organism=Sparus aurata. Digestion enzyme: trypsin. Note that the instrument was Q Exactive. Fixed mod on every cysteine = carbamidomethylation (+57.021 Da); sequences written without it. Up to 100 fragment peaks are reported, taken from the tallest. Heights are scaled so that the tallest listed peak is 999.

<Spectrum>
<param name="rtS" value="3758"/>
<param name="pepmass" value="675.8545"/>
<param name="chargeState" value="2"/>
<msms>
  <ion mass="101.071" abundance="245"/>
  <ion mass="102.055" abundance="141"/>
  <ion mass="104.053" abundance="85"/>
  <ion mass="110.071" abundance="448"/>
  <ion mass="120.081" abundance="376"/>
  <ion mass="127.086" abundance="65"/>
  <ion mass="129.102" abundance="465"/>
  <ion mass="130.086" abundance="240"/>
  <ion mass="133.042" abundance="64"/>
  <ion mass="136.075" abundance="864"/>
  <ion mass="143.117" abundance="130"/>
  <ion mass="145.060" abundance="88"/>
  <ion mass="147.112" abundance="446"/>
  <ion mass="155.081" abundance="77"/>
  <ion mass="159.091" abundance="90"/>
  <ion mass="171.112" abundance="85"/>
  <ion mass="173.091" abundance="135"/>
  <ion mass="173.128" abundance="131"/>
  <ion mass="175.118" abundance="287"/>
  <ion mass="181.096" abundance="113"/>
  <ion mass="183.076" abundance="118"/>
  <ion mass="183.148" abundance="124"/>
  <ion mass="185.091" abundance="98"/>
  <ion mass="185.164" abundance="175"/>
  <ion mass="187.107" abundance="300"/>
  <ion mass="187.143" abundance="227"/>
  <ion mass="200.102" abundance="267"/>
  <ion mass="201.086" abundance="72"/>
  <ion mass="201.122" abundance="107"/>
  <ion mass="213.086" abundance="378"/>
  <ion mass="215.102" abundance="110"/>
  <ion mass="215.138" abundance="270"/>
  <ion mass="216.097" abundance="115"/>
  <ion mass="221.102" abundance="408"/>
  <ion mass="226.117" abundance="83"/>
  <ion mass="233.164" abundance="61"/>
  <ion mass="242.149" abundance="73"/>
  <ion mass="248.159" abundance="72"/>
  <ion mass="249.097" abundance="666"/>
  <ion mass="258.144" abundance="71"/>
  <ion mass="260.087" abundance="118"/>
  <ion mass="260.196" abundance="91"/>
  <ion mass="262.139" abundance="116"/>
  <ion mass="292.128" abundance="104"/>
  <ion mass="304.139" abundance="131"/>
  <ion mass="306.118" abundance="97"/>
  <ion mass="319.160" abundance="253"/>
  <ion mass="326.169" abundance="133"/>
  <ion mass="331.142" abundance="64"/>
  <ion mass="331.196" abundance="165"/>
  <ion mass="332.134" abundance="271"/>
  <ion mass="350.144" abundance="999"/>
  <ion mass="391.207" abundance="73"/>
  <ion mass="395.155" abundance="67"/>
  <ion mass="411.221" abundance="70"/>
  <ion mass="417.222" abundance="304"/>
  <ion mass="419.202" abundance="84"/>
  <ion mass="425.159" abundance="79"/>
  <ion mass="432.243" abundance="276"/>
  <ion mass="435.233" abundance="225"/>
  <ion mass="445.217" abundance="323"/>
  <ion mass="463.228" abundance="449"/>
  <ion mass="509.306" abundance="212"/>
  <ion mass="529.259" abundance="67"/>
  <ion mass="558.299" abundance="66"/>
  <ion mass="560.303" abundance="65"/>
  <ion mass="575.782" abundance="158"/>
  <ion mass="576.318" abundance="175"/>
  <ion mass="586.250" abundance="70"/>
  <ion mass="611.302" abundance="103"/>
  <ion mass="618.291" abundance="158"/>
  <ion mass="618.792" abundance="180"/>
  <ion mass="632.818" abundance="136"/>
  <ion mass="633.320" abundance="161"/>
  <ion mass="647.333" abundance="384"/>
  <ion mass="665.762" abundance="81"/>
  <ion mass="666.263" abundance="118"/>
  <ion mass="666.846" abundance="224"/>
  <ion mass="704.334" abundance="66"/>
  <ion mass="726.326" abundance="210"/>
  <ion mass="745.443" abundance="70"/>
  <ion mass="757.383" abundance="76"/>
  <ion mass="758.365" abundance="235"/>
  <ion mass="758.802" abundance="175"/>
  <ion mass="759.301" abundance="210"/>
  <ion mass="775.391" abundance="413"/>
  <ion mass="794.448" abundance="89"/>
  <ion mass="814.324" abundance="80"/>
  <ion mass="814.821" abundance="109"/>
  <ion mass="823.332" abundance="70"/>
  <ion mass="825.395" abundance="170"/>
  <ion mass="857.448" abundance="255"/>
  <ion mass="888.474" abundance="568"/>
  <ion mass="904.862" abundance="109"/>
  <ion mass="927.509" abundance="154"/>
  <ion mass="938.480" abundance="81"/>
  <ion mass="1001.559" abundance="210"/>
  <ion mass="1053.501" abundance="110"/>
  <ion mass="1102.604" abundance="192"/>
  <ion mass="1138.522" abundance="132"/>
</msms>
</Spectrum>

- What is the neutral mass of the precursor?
  Using (m/z − 1.00728) × 2, the mass is 1349.694 Da.

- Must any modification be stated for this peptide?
  The answer is yes: cyclisation to pyroglutamate on the N-terminus.

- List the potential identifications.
  (pyro)-QHTLLQSQLGDK (confidence 0.99)

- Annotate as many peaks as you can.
  350.144 = b3 | 249.097 = b2 | 888.474 = y8 | 129.102 = y1-H2O | 463.228 = b4 | 110.071 = immonium H | 147.112 = y1 | 775.391 = y7 | 221.102 = a2 | 647.333 = y6 | 445.217 = b4-H2O | 432.243 = y4 | 332.134 = b3-H2O | 319.160 = y3 | 101.071 = immonium Q | 130.086 = y1-NH3 | 758.365 = y7-NH3 | 435.233 = a4 | 666.846 = prec-H2O^2 | 1001.559 = y9 | 1102.604 = y10 | 576.318 = b5 | 262.139 = y2 | 757.383 = y7-H2O | 558.299 = b5-H2O | 560.303 = y5
Further peaks fit a co-eluting peptide: EAPDLVDAEYTK (2+), giving 201.086 = b2 | 248.159 = y2 | 411.221 = y3 | 611.302 = y5 | 726.326 = y6 | 825.395 = y7 | 938.480 = y8 | 1053.501 = y9